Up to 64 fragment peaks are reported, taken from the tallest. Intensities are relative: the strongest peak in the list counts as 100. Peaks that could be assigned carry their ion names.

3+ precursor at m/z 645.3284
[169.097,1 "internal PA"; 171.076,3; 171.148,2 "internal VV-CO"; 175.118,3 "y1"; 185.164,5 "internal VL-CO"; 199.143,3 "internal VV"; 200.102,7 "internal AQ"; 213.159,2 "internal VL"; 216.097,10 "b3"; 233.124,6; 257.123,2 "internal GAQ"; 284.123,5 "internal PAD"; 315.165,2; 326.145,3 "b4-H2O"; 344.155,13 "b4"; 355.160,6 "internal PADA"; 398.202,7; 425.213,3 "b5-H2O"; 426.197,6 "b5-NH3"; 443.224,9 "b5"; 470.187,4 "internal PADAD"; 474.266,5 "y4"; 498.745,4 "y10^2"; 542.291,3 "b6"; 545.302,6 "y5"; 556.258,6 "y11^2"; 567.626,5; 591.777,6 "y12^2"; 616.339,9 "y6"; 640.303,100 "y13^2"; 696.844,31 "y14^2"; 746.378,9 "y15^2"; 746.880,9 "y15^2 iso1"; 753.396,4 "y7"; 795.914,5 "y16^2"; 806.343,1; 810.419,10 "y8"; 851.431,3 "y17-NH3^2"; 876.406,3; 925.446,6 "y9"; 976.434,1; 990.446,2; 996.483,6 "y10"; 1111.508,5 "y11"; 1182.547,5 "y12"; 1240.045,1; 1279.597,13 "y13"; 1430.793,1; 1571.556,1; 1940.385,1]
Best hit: SGAQVVLPADADGHAAGLER
Confidence in the match: 99%
Modified residues: none
Precursor error: -1.0 ppm
Explained intensity: 90%
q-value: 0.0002
From protein: Thiamin pyrophosphokinase, catalytic domain protein (MSMEG_3748, A0QYQ8)
Protein positions: 244-263
Taxon: Mycolicibacterium smegmatis
Order not shown by the fragments: S1-A3, G17-E19

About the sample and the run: organism=Mycolicibacterium smegmatis. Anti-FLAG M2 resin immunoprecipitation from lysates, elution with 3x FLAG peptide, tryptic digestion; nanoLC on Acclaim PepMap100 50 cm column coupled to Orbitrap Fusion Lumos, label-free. Conditions of this sample: material: cells; genotype: wild type (untagged); time: stationary phase (24 h); medium: Middlebrook 7H9 with 0.2% glycerol and 0.05% Tween 80; extract: anti-FLAG immunoprecipitation eluate. Digested with trypsin. Run on Orbitrap Fusion Lumos, fragmented with HCD.